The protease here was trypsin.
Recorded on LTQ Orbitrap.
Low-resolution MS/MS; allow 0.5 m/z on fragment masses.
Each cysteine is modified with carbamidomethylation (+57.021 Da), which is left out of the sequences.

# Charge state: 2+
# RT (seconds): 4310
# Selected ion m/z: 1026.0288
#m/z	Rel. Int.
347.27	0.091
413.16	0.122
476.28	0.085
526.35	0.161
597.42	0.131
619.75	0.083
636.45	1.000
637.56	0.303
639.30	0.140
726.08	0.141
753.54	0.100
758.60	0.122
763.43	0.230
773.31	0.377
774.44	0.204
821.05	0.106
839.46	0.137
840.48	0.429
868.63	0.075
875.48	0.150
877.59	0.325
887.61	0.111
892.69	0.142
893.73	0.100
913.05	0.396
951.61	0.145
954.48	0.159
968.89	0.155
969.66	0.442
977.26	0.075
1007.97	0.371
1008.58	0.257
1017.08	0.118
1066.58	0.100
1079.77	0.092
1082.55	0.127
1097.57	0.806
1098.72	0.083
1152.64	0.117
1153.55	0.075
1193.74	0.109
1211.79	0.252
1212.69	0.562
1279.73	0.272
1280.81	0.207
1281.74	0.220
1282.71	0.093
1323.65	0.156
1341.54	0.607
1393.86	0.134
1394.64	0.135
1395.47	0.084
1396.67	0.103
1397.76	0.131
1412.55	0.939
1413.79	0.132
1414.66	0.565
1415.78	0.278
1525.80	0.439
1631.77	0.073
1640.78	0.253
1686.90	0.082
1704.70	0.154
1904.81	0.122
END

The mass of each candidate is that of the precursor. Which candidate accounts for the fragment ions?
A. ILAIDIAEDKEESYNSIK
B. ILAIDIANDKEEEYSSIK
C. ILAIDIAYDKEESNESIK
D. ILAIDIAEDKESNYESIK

D: ILAIDIAEDKESNYESIK. b and y ions matched in the spectrum: 21 for A, 16 for B, 15 for C and 23 for D.

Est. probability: 0.99
Assigned peaks: {"y(3) +SIK": 347.27, "y(4) +E": 476.28, "y(6) +NY": 753.54, "y(7) +S": 840.48, "y(9) +KE": 1097.57, "y(10) +D": 1212.69, "y(11) +E": 1341.54, "y(12) +A": 1412.55, "y(13) +I": 1525.80, "y(13)^2": 763.43, "y(14) +D": 1640.78, "y(14)^2": 821.05, "y(15)^2 +I": 877.59, "y(16)^2 +A": 913.05, "b(5)": 526.35, "b(8) +IAE": 839.46, "b(9) +D": 954.48, "b(10) +K": 1082.55, "b(11) +E": 1211.79, "b(15)": 1704.70, "b(17) +SI": 1904.81, "y(8)-18": 951.61, "y(11)-18": 1323.65, "y(15)-18^2": 868.63, "b(11)-18": 1193.74, "b(12)-17": 1281.74, "b(15)-18": 1686.90, "y(5) or b(6)": 639.30, "y(8) or y(17)^2": 969.66, "y(12)-18 or b(13)-18": 1394.64, "parent-18^2": 1017.08, "y(9) M+1": 1098.72, "b(12)-17 M+1": 1282.71}